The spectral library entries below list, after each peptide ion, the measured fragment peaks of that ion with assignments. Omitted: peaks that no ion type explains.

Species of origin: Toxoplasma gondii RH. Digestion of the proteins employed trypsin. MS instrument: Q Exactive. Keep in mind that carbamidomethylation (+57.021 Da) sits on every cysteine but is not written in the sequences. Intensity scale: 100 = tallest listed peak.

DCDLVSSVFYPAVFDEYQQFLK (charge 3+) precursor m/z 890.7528
187.108	9	internal VS
201.125	13	internal DL-CO
219.149	10	internal VF-CO
229.118	13	internal DL
235.108	14	internal FD-CO
247.144	8	internal VF
260.198	14	y2
263.102	10	internal FD
268.166	33	y4 2+
276.065	30	b2
292.131	10	internal YQ
328.189	11	internal DLV
332.163	10	internal YPA
389.147	13	internal CDL
391.093	100	b3
407.267	20	y3
476.182	17	a4
488.217	14	internal CDLV
504.176	37	b4
518.303	9	y4-NH3
530.265	14	internal PAVFD
535.328	15	y4
575.249	10	a5
603.244	26	b5
646.362	11	y5-NH3
663.390	15	y5
759.292	10	b7-H2O
826.450	29	y6
858.364	16	b8-H2O
938.472	8	y7-NH3
955.491	28	y7
1023.443	9	b9
1070.517	42	y8
1217.587	63	y9
1316.661	27	y10
1387.694	16	y11
1484.748	54	y12
Certainty: 0.99

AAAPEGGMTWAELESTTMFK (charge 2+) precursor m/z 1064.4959
147.113	22	y1
159.092	14	imm W
169.097	24	internal AP
199.108	52	internal PE-CO
214.118	17	b3
227.103	81	internal PE
284.124	45	internal PEG
294.181	45	y2
298.140	15	internal APE
341.146	32	internal PEGG
347.140	9	internal GGMT
425.225	27	y3
472.188	28	internal PEGGM
526.273	42	y4
573.235	24	internal PEGGMT
627.323	24	y5
714.350	78	y6
843.393	42	y7
948.926	10	y17-H2O 2+
956.477	49	y8
957.937	24	y17 2+
958.436	31	y17 2+ iso1
993.453	9	y18 2+
1067.508	10	y9-H2O
1085.521	59	y9
1156.558	100	y10
1342.637	69	y11
1443.683	65	y12
1574.726	16	y13
1631.746	15	y14
1688.767	38	y15
Certainty: 0.99

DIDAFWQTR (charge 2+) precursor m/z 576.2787
84.045	9	imm Q-NH3
86.097	81	imm L/I
88.040	4	a1
101.071	4	imm Q
120.081	25	imm F
159.092	10	imm W
175.120	16	y1
201.124	100	a2
229.119	17	b2
300.157	3	internal IDA
344.148	15	b3
404.225	9	y3
573.281	3	y4-NH3
590.307	22	y4
737.378	17	y5
808.405	9	y6
923.446	23	y7
Certainty: 0.99

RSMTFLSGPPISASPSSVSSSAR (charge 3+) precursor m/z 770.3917
175.119	25	y1
431.716	12	b8-H2O 2+
439.224	12	y9 2+
489.248	11	b9 2+
507.254	20	y5
623.299	20	b5
693.355	17	y7
715.366	10	y15 2+
736.386	13	b6
780.389	19	y8
823.413	18	b7
852.435	9	b17 2+
877.439	100	y9
880.437	81	b8
964.474	40	y10
1035.513	21	y11
1104.527	9	y12-H2O
1122.548	32	y12
1332.680	14	y14
Certainty: 0.99

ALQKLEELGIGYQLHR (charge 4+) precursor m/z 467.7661
136.076	76	imm Y
157.134	79	a2
175.119	59	y1
185.128	19	b2
215.139	8	internal LE-CO
243.133	6	internal LE
292.129	22	internal YQ
312.178	22	y2
387.207	15	y6 2+
425.262	46	y3
536.294	9	y4-NH3
553.321	51	y4
716.380	21	y5
756.380	8	y6-NH3
773.406	100	y6
943.511	23	y8
Certainty: 0.99

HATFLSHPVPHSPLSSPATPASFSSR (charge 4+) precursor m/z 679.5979
207.125	6	internal HP-CO
209.104	24	b2
211.145	2	internal PL
225.098	6	internal SH
235.120	21	internal HP
252.134	8	internal PAT-H2O
256.131	3	internal SPA
270.145	9	internal PAT
280.164	3	internal SPL-H2O
298.176	3	internal SPL
322.152	8	internal SHP
343.163	3	internal SSPA
349.184	4	y3
376.191	20	y7 2+
397.701	4	b7 2+
417.714	3	y8-H2O 2+
496.256	7	y4
507.935	8	b14 3+
570.301	9	b5
583.286	32	y5
639.325	8	b6-H2O
647.324	3	b12-H2O 2+
654.323	25	y6
657.338	13	b6
751.375	100	y7
766.396	3	a7
776.377	9	b7-H2O
794.391	9	b7
852.425	17	y8
923.451	9	y9
990.522	16	b9
1020.513	20	y10
1194.568	9	y12
Certainty: 0.99